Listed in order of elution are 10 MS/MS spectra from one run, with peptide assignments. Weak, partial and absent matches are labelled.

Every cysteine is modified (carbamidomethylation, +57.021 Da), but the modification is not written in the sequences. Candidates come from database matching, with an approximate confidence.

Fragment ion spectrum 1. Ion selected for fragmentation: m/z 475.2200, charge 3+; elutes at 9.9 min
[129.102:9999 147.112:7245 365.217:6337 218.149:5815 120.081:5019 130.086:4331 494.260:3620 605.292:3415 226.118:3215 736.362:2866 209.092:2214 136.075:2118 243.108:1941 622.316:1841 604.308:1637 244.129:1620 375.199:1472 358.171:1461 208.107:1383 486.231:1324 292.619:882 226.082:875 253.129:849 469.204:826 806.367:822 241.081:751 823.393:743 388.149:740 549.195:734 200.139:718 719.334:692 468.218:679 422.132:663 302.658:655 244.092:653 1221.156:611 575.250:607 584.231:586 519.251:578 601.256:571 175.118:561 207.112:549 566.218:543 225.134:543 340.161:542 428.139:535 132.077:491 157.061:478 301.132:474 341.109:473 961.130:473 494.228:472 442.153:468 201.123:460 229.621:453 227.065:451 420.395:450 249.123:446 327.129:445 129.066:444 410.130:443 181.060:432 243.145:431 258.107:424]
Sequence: NKN(+0.98)QDSNQEFAK
ID confidence: very likely
Also possible: N(+0.98)KNQDSNQEFAK - long shot
These differ only in where the modification sits.
Formula: C58H90N18O24
Mass error: +0.4 ppm
Explained intensity: 77%
Bonds covered: 10 of 11
Peak labels under the best match:
ion	m/z
Imm-F	120.081
y1-H2O	129.102
y1-NH3	130.086
y1	147.112
y2-H2O	200.139
y2-NH3	201.123
y2	218.149
b2-H2O	225.134
b2-NH3	226.118
internal NQ	243.108
b2	243.145
internal N(+0.98)Q	244.092
internal KN(+0.98)	244.129
internal QE	258.107
b5-NH3^2	292.619
b5^2	301.132
y5-H2O^2	302.658
b3-H2O	340.161
b3	358.171
y3	365.217
b4-H2O	468.218
b4-NH3	469.204
b4	486.231
y4	494.260
b5-NH3	584.231
b5	601.256
y5-H2O	604.308
y5-NH3	605.292
y5	622.316
y6-NH3	719.334
y6	736.362
y7-NH3	806.367
y7	823.393

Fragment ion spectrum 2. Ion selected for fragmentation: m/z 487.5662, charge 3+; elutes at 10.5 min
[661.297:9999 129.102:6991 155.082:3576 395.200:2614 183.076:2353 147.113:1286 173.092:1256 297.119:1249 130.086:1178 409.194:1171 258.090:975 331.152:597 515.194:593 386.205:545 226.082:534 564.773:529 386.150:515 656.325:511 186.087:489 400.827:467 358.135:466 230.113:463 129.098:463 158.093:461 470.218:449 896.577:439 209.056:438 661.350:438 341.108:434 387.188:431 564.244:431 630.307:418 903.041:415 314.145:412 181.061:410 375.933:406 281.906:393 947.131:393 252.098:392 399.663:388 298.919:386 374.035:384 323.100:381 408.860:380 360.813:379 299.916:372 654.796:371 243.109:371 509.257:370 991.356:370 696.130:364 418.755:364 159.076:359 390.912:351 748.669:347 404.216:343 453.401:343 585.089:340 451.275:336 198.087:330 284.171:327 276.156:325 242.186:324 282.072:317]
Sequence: EANQDLKPCQEK isolated at M+1
ID confidence: near certain
Also possible: nothing close
Formula: C59H98N18O23S
Explained intensity: 65%
Bonds covered: 8 of 11
Peak labels:
ion	m/z
y1-H2O	129.102
y1-NH3	130.086
y1	147.113
internal AN-CO	158.093
a2	173.092
b2-H2O	183.076
internal AN	186.087
internal LK	242.186
internal NQ	243.109
internal PC	258.090
y2	276.156
b3-H2O	297.119
internal ANQ	314.145
y5^2	331.152
internal NQD	358.135
internal PCQ	386.150
y3-H2O	386.205
y3-NH3	387.188
y6^2	395.200
y3	404.216
y8^2	509.257
internal PCQE	515.194
y4	564.244
y9-NH3^2	564.773
y10^2	630.307
y5	661.297

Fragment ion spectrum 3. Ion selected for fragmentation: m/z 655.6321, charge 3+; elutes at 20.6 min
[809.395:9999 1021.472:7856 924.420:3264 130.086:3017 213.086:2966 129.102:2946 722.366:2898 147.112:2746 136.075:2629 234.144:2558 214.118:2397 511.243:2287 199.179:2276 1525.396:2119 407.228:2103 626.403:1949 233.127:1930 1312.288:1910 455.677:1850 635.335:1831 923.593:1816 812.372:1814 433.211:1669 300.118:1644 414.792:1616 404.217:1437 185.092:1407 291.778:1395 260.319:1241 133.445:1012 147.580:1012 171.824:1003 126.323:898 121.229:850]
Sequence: VNNNN(+0.98)GSAATPDSSSNSISK
ID confidence: likely
Also possible: VNNN(+0.98)NGSAATPDSSSNSISK - long shot; VNN(+0.98)NNGSAATPDSSSNSISK - long shot
Peak labels under the best match:
ion	m/z
y1-H2O	129.102
y1-NH3	130.086
y1	147.112
internal PD-CO	185.092
internal PD	213.086
b2	214.118
y2	234.144
internal PDS	300.118
y10^2	511.243
y6	635.335
y7	722.366
y8	809.395
y9	924.420
y10	1021.472

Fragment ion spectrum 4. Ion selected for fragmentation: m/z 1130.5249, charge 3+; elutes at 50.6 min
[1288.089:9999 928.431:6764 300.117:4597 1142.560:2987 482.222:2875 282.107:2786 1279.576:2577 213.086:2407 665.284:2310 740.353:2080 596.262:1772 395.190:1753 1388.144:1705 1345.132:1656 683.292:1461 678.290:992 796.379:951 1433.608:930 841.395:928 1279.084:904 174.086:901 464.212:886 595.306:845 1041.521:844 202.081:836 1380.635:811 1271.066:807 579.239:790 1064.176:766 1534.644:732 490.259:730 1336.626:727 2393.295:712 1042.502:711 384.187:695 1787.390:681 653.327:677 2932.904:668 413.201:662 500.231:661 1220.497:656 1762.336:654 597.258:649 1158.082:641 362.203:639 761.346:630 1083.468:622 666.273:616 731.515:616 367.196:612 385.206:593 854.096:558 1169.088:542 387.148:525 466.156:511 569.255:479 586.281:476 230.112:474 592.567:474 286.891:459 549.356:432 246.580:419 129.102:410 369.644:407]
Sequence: NSPDSISIPNSGANHGNENQNVTISTSYQNTK isolated at M+1
ID confidence: very likely
Also possible: nothing close
Formula: C138H218N44O56
Explained intensity: 60%
Bonds covered: 11 of 31
Peak labels:
ion	m/z
y1-H2O	129.102
a2	174.086
b2	202.081
internal PD	213.086
b3-NH3	282.107
internal SPD	300.117
y3	362.203
internal SPDS	387.148
internal PDSI	413.201
y4	490.259
internal PDSIS	500.231
b6-H2O	596.262
y5	653.327
b7-H2O	683.292
y6	740.353
b8-H2O	796.379
y7	841.395
y8	928.431
y9	1041.521
y10	1142.560
y24-H2O^2	1279.084
y24-NH3^2	1279.576
y24^2	1288.089
y26^2	1388.144

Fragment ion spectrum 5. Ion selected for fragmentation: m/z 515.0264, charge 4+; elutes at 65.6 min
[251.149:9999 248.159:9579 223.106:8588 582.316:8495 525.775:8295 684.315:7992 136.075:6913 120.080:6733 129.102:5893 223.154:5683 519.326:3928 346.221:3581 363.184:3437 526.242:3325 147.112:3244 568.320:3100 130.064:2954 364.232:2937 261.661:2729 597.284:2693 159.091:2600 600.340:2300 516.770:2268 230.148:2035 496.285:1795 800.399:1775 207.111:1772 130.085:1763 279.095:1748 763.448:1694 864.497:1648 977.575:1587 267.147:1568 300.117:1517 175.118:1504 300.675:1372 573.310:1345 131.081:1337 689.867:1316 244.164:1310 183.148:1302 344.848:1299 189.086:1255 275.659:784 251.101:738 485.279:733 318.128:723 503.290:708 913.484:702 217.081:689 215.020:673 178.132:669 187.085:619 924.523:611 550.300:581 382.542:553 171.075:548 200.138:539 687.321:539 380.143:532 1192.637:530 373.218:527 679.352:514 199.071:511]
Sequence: HLLWETNRLPLSAYDTK
ID confidence: near certain
Also possible: nothing close
Formula: C94H145N25O27
Mass error: +1.1 ppm
Explained intensity: 63%
Bonds covered: 12 of 16
Peak labels:
ion	m/z
y1-H2O	129.102
y1-NH3	130.085
Imm-Y	136.075
y1	147.112
Imm-W	159.091
internal DT-CO	189.086
internal DT-H2O	199.071
internal DT	217.081
a2	223.154
y2-H2O	230.148
y2	248.159
internal YD-CO	251.101
b2	251.149
b4^2	275.659
internal YD	279.095
b3-H2O	346.221
y3	363.184
b3	364.232
internal YDT	380.143
internal TNRL	485.279
b8-H2O^2	516.770
b8^2	525.775
y4	526.242
b9-H2O^2	573.310
b9^2	582.316
y5	597.284
b5	679.352
y6	684.315
y12^2	689.867

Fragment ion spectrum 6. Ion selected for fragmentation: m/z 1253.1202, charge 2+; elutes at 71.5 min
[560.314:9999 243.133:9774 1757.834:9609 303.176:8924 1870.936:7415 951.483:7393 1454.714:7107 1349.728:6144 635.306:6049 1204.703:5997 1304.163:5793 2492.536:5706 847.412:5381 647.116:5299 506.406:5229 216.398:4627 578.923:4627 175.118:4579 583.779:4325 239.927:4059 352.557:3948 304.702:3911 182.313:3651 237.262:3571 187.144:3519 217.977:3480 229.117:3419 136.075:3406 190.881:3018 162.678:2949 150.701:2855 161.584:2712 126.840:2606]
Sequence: LEYLDINSTSTTVDLYDKEQR isolated at M+2
ID confidence: very likely
Also possible: nothing close
Formula: C108H171N27O41
Explained intensity: 30%
Bonds covered: 6 of 20
Peak labels:
ion	m/z
Imm-Y	136.075
y1	175.118
b2	243.133
y2	303.176
y4	560.314
y7	951.483
y12	1454.714

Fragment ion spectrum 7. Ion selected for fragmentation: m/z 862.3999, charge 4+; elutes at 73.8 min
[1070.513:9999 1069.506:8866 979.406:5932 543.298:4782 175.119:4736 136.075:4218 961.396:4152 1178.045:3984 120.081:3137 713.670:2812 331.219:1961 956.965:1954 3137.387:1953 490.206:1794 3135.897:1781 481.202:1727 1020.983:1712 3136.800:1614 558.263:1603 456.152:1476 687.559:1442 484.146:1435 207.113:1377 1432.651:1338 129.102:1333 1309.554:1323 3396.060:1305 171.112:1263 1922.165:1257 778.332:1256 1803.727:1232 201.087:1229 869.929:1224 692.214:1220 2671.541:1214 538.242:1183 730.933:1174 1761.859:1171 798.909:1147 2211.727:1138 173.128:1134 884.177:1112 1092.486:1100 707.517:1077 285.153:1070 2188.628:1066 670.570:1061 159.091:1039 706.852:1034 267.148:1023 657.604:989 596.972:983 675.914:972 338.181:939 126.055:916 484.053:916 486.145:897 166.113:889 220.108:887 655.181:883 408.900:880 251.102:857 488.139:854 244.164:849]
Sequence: SDRGSSTSNSITDPESSYLNSNDLLFDPDRR isolated at M+1
ID confidence: very likely
Also possible: nothing close
Formula: C141H221N43O58
Explained intensity: 39%
Bonds covered: 8 of 30
Peak labels:
ion	m/z
Imm-F	120.081
Imm-Y	136.075
y2^2	166.113
y1	175.119
y2	331.219
b10-H2O^2	481.202
b10^2	490.206
y4	543.298
b8	778.332
b10-H2O	961.396
b10	979.406
y17^2	1020.983
y18^2	1069.506
b11	1092.486

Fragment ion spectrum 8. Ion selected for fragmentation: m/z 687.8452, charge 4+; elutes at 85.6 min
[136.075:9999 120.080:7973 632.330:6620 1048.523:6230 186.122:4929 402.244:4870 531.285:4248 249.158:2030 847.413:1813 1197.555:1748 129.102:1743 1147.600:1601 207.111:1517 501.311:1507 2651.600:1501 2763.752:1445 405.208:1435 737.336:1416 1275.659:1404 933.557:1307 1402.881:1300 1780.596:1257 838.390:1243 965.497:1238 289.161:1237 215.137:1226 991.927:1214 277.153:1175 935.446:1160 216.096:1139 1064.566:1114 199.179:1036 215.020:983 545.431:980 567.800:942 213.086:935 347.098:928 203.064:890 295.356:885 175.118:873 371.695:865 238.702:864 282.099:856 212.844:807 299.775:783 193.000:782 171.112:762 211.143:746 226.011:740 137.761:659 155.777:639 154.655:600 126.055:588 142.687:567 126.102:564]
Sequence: IIEEHDTPLVQYIFSDSQTEINR isolated at M+1
ID confidence: near certain
Also possible: nothing close
Formula: C121H187N31O42
Explained intensity: 61%
Bonds covered: 12 of 22
Peak labels:
ion	m/z
Imm-F	120.080
Imm-Y	136.075
y1	175.118
a2	199.179
internal SD	203.064
internal PL	211.143
internal SQ	216.096
internal YI-CO	249.158
internal YI	277.153
y2	289.161
y6-H2O^2	371.695
y3	402.244
internal QYI	405.208
y4	531.285
y5	632.330
b6	737.336
b7	838.390
y7	847.413
b8	935.446
b9	1048.523
b10	1147.600
b11	1275.659

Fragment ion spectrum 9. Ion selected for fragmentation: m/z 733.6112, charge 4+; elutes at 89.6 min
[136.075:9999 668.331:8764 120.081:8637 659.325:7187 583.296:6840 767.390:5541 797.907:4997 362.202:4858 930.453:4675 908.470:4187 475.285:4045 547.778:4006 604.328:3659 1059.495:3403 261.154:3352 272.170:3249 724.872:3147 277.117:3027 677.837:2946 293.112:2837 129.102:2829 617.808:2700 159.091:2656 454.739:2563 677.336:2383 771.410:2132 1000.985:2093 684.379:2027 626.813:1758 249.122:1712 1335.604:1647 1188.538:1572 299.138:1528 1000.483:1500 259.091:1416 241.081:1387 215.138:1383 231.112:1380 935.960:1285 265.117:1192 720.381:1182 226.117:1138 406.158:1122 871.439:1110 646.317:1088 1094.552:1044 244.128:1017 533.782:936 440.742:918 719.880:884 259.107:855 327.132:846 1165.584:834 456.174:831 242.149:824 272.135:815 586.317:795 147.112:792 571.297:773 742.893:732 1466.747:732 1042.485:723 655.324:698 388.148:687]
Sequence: RDIWLSHWASTIQFEEYYELTNK isolated at M+2
ID confidence: near certain
Also possible: nothing close
Formula: C136H193N33O40
Explained intensity: 87%
Bonds covered: 20 of 22
Peak labels:
ion	m/z
Imm-F	120.081
y1-H2O	129.102
Imm-Y	136.075
y1	147.112
Imm-W	159.091
internal TI	215.138
internal EE-H2O	241.081
internal IQ	242.149
y2-NH3	244.128
internal FE-CO	249.122
internal EE	259.091
internal FE-H2O	259.107
y2	261.154
internal EY-CO	265.117
b2	272.135
internal FE	277.117
internal EY	293.112
internal YY-CO	299.138
internal YY	327.132
y3	362.202
internal FEE-H2O	388.148
internal FEE	406.158
b7^2	454.739
internal EYY	456.174
y4	475.285
b8^2	547.778
b4	571.297
b9^2	583.296
y5-H2O	586.317
y5	604.328
b10-H2O^2	617.808
b10^2	626.813
b11-H2O^2	668.331
b11^2	677.336
b11^2+i	677.837
b5	684.379
b12-H2O^2	724.872
y6	767.390
b6	771.410
b13^2	797.907
b14^2	871.439
b7	908.470
y7	930.453
b15^2	935.960
b16^2	1000.483
b16^2+i	1000.985
y8	1059.495
b8	1094.552
b9	1165.584
y9	1188.538
y10	1335.604
b12	1466.747

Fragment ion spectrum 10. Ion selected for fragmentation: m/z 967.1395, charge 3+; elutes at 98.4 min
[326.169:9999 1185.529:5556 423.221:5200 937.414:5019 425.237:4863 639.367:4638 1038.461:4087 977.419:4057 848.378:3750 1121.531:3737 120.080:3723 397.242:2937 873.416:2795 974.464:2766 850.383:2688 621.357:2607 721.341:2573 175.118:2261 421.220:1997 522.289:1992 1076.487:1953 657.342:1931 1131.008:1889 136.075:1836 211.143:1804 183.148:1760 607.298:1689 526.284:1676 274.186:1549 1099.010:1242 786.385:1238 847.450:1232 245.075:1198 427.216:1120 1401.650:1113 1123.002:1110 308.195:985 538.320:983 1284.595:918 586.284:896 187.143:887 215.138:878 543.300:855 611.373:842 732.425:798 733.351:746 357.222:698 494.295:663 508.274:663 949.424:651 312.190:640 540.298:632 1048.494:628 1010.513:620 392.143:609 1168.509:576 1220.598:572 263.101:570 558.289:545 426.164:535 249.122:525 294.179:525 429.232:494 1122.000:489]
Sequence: ITPLDVPPLDYFDEVFTSENWM(+15.99)VR
ID confidence: very likely
Also possible: nothing close
Formula: C134H195N29O41S
Mass error: +6.2 ppm
Explained intensity: 84%
Bonds covered: 15 of 23
Peak labels:
ion	m/z
Imm-F	120.080
Imm-Y	136.075
y1	175.118
internal PL-CO	183.148
a2	187.143
internal PL	211.143
b2	215.138
internal DE	245.075
internal FT	249.122
internal FD	263.101
y2	274.186
b3-H2O	294.179
internal PPL	308.195
b3	312.190
internal PLD	326.169
y3-CH4SO	357.222
internal FDE	392.143
y3	421.220
internal PPLD	423.221
internal PLDV	425.237
internal DYF	426.164
internal TPLD	427.216
b5-H2O	522.289
b5	540.298
y4-CH4SO	543.300
internal PPLDY	586.284
y4	607.298
a6	611.373
b6-H2O	621.357
b6	639.367
y5-CH4SO	657.342
y5	721.341
internal PPLDYF	733.351
y6-CH4SO	786.385
y6	850.383
y7-CH4SO	873.416
y7	937.414
y8-CH4SO	974.464
y15^2	977.419
y8	1038.461
y18-CH4SO^2	1099.010
y9-CH4SO	1121.531
y18-H2O^2	1122.000
y18^2	1131.008
y9-NH3	1168.509
y9	1185.529
y10-CH4SO	1220.598
y10	1284.595

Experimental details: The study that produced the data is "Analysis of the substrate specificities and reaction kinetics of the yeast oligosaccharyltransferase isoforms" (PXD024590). Taxonomy: Saccharomyces cerevisiae. Conditions of this sample: strain: BY4742 derivative; material: purified oligosaccharyltransferase complex; genotype: OST3 complex only (ost6 deletion, OST3 overexpression, OST4-1D4 tag); extract: tryptic peptides, EndoH deglycosylated. Proteolytic enzyme: trypsin. Recorded with HCD fragmentation (instrument: Q Exactive).